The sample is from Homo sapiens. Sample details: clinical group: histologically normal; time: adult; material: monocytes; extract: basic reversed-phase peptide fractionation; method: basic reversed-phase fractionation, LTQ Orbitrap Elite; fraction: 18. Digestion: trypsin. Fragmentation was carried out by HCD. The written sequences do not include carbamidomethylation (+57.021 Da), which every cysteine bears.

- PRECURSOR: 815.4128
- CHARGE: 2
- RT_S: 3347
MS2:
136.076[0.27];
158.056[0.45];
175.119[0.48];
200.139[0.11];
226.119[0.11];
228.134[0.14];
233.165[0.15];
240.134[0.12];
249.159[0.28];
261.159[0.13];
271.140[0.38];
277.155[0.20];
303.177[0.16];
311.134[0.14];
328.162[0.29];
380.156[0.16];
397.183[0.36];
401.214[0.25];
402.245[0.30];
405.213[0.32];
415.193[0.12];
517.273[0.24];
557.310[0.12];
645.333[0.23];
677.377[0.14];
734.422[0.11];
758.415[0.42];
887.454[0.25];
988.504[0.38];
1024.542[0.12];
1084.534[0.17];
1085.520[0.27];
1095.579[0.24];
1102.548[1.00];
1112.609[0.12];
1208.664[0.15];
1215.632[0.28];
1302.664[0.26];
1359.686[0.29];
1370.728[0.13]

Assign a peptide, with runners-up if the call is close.
(+43.01)-NLGSINTELQDVQR, 99%

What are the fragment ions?
mz,ion
158.056,b1
175.119,y1
200.139,IN-CO internal
228.134,IN internal
271.140,b2
303.177,y2
311.134,b3-NH3
328.162,b3
397.183,b4-H2O
402.245,y3
415.193,b4
517.273,y4
645.333,y5
758.415,y6
887.454,y7
988.504,y8
1084.534,y9-H2O
1085.520,y9-NH3
1102.548,y9
1215.632,y10
1302.664,y11
1359.686,y12

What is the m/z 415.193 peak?
That's b4 at m/z 415.193, in other words the first 4 residues (NLGS), charge 1+.